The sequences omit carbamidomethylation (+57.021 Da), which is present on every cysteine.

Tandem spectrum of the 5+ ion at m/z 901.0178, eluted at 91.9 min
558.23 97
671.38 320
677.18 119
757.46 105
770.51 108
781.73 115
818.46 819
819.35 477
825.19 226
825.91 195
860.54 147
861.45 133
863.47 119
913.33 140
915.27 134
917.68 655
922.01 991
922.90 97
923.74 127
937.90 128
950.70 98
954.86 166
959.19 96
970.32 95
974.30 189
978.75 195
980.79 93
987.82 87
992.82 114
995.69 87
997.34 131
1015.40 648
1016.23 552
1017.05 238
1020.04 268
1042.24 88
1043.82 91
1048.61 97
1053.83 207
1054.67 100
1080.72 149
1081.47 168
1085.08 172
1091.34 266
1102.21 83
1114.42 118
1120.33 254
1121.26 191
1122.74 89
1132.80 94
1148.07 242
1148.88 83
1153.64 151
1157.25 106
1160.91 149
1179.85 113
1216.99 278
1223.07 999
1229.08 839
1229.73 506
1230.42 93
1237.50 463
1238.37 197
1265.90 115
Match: RDTANLFPQTSLTLHM[Oxidation]WPDTEGTFNVECLTTDHYTGGMK
Probability: 0.90
Calculated mass: 4500.0461 Da | Cleavages seen: 6 of 38 | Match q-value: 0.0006 | Observed mass: 4500.053 Da | Residues the ladder does not order: R1-N5, P8-M16, P18-T20, E21-K39
Labelled peaks:
558.23 97 b5
671.38 320 b6
677.18 119 ?
757.46 105 ?
770.51 108 ?
781.73 115 ?
818.46 819 b7
819.35 477 b7+i
825.19 226 ?
825.91 195 ?
860.54 147 ?
861.45 133 ?
863.47 119 ?
913.33 140 ?
915.27 134 ?
917.68 655 ?
922.01 991 b16²⁺
922.90 97 ?
923.74 127 ?
937.90 128 ?
950.70 98 ?
954.86 166 ?
959.19 96 ?
970.32 95 ?
974.30 189 ?
978.75 195 ?
980.79 93 ?
987.82 87 ?
992.82 114 ?
995.69 87 ?
997.34 131 ?
1015.40 648 b17²⁺
1016.23 552 ?
1017.05 238 ?
1020.04 268 ?
1042.24 88 ?
1043.82 91 ?
1048.61 97 ?
1053.83 207 ?
1054.67 100 ?
1080.72 149 y19²⁺
1081.47 168 ?
1085.08 172 ?
1091.34 266 ?
1102.21 83 ?
1114.42 118 ?
1120.33 254 ?
1121.26 191 ?
1122.74 89 ?
1132.80 94 ?
1148.07 242 ?
1148.88 83 ?
1153.64 151 ?
1157.25 106 ?
1160.91 149 ?
1179.85 113 ?
1216.99 278 ?
1223.07 999 ?
1229.08 839 ?
1229.73 506 ?
1230.42 93 ?
1237.50 463 y22²⁺
1238.37 197 ?
1265.90 115 ?

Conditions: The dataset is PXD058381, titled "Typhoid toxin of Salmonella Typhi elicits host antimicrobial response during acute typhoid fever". Sample species: Homo sapiens. Plasma proteomics of human participants challenged with wild-type toxigenic or toxin-negative Salmonella Typhi, compared with uninfected baseline samples. The study asks which host proteins are released in response to typhoid toxin during bacteraemia. Proteins were proteolysed with trypsin. The mass spectrometer used was LTQ Orbitrap Elite, with CID as the fragmentation method. Fragment tolerance: 0.5 m/z.